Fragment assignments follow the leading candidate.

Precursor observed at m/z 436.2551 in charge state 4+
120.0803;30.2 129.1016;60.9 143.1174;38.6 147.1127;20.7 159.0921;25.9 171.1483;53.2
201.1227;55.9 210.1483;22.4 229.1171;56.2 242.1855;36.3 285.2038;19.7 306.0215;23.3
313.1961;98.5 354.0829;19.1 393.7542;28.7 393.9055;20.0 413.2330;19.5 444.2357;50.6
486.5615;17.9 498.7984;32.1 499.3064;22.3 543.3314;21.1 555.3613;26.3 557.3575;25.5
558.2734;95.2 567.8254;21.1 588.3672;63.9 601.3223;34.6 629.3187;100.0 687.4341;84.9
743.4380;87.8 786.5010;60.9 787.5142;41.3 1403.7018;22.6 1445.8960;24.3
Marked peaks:
y1: 147.1127
y5: 588.3672
y6: 687.4341
y7: 786.5010
y7^2: 393.7542
b3: 313.1961
b4: 444.2357
b5: 558.2734
b6: 629.3187
y1-H2O: 129.1016
y9-H2O^2: 498.7984
a3: 285.2038
a6: 601.3223
int. VE-CO: 201.1227
int. VE: 229.1171
int. LK: 242.1855
int. VAEL: 413.2330
Call: RGVMNAVEVVVAELKK (prob. 99%)
Theoretical neutral mass: 1740.9920 Da
Precursor mass error: -0.4 ppm
Matched intensity: 63%
Organism: Caenorhabditis elegans
Order not shown by the fragments: R1-V3, V7-V9, A12-K15

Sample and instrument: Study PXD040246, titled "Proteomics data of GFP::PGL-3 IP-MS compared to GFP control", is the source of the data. The sample comes from Caenorhabditis elegans. Proteins were subjected to digestion with trypsin. Peptides were fragmented with HCD and the spectra were recorded on Orbitrap Exploris 480.